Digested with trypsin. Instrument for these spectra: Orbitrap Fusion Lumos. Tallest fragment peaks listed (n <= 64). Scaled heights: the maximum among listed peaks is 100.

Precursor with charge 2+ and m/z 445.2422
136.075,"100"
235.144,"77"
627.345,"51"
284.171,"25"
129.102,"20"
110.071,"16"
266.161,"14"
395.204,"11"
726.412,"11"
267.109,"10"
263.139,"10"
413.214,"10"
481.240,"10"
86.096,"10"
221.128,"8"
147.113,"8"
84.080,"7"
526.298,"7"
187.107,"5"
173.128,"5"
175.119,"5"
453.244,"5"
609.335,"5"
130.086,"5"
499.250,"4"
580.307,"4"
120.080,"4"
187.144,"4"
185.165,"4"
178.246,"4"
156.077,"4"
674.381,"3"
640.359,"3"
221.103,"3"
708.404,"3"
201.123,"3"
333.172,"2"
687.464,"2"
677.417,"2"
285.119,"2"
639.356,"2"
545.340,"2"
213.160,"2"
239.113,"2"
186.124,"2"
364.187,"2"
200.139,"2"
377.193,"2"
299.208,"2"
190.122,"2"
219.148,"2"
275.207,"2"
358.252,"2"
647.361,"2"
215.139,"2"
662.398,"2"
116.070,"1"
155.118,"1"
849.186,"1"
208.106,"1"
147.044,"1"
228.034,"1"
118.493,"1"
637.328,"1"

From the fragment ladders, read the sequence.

Taking the precursor at m/z 445.2422 with its charge of 2+, we get a neutral mass of 888.470 Da.

y series | from C-terminus | start H2O + H+ (19.018):
y1 147.113: +128.095 = K
y2 284.171: +137.058 = H
y3 413.214: +129.043 = E
y4 526.298: +113.084 = L/I
y5 627.345: +101.047 = T
y6 726.412: +99.067 = V
From the last y ion up to MH+: 163.07 = Y

b series, N-terminal end first, starting from the mass of a proton (1.007):
b2 263.139: +262.132 = maybe V + Y; order not shown
b3 364.187: +101.048 = T

The sequence assigned to this spectrum is YVTIEHK, and its computed mass is 888.471 Da. These steps cannot tell L from I.

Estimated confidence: 99%
Peaks accounted for: 84.080 immonium K-NH3, 86.096 immonium L/I, 110.071 immonium H, 129.102 y1-H2O, 130.086 y1-NH3, 136.075 immonium Y, 147.113 y1, 173.128 internal-VT-CO, 187.144 internal-TI-CO, 201.123 internal-VT, 215.139 internal-TI, 235.144 a2, 239.113 internal-EH-CO, 263.139 b2, 266.161 y2-H2O, 267.109 internal-EH, 284.171 y2, 364.187 b3, 395.204 y3-H2O, 413.214 y3, 481.240 internal-TIEH, 526.298 y4, 609.335 y5-H2O, 627.345 y5, 708.404 y6-H2O, 726.412 y6